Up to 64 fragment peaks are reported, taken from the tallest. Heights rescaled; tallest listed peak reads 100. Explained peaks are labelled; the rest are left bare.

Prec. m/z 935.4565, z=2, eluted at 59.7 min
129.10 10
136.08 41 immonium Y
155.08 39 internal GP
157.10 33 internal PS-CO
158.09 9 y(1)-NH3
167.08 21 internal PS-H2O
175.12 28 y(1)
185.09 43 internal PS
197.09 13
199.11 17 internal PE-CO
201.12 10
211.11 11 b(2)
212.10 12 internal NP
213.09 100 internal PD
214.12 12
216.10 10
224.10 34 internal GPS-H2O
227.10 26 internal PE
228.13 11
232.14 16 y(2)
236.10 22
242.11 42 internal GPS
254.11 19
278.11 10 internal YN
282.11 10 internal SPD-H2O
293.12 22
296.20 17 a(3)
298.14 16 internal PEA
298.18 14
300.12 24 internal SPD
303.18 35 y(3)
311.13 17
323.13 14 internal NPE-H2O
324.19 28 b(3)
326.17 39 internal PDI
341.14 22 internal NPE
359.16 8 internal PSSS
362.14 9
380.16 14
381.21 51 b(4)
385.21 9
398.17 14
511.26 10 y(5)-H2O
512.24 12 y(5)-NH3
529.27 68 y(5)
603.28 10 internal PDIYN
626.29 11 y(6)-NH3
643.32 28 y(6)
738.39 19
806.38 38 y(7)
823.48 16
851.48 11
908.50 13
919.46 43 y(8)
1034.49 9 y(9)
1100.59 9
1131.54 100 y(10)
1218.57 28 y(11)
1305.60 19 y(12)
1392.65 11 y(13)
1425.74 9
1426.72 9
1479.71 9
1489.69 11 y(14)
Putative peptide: LN[Ammonia-loss]IGPSSSPDIYNPEAGR
Estimated confidence: fair
Other candidates: none close
Neutral mass: 1868.898 Da

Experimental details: Enzyme used for proteolysis: trypsin. Dissociation method: HCD.